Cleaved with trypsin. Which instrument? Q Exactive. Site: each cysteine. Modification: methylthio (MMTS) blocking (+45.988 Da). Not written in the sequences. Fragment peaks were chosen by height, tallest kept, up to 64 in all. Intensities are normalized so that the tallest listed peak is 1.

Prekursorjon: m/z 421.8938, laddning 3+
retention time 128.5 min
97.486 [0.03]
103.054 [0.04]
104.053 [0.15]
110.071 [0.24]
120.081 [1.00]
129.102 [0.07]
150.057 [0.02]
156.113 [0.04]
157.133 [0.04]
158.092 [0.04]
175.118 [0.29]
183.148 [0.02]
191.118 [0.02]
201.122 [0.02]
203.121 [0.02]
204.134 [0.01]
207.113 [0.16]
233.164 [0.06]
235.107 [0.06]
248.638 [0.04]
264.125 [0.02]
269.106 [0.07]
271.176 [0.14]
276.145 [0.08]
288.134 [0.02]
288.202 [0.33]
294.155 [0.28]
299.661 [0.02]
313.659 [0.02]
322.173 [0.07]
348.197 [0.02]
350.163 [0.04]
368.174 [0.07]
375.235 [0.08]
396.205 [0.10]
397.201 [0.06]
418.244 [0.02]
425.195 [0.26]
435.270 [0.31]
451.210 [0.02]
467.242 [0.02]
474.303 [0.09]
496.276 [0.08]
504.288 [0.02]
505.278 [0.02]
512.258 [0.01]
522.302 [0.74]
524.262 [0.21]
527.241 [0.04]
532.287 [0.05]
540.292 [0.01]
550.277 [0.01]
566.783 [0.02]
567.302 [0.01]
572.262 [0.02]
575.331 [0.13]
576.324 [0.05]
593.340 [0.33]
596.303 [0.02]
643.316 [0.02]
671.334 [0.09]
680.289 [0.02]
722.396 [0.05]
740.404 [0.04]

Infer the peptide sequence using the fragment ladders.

Precursor record: m/z 421.8938 | charge 3+ | neutral mass 1262.660 Da.

For the y series, read from the C-terminus and start from water plus a proton (19.018):
y1 175.118: +156.100 = R
y2 288.202: +113.084 = L/I
y3 435.270: +147.068 = F
y4 522.302: +87.032 = S
y5 593.340: +71.038 = A
y6 740.404: +147.064 = F
Taking the last y ion from MH+ leaves 523.26 = a gap, left open

b fragments, read from the N-terminus, starting with one proton (1.007):
b ion 294.155: +293.148 = possibly H + R
b ion 425.195: +131.040 = M
b ion 524.262: +99.067 = V
b ion 671.334: +147.072 = F

These singly charged ions give only part of the sequence: (293.148 Da)MVFASFLR. L stands for leucine or isoleucine, which have the same mass.

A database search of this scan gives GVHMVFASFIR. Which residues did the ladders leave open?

Gap 293.148 -> GVH (293.149)
Whole peptide: calculated 1262.659 Da, measured 1262.660.

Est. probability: 99%
Fragment ions: y1+ at 175.118 | y2+ at 288.202 | y3+ at 435.270 | y4+ at 522.302 | y5+ at 593.340 | y6+ at 740.404 | b3+ at 294.155 | b4+ at 425.195 | b5+ at 524.262 | b6+ at 671.334 | y1-NH3+ at 158.092 | y2-NH3+ at 271.176 | y3-NH3+ at 418.244 | y4-H2O+ at 504.288 | y4-NH3+ at 505.278 | y5-H2O+ at 575.331 | y6-H2O+ at 722.396 | b3-H2O+ at 276.145 | a2+ at 129.102 | a4+ at 397.201 | internal SF-CO at 207.113 | internal SF at 235.107 | internal HM at 269.106 | internal VHM at 368.174 | internal VHMV at 467.242 | Imm-M at 104.053 | Imm-H at 110.071 | Imm-F at 120.081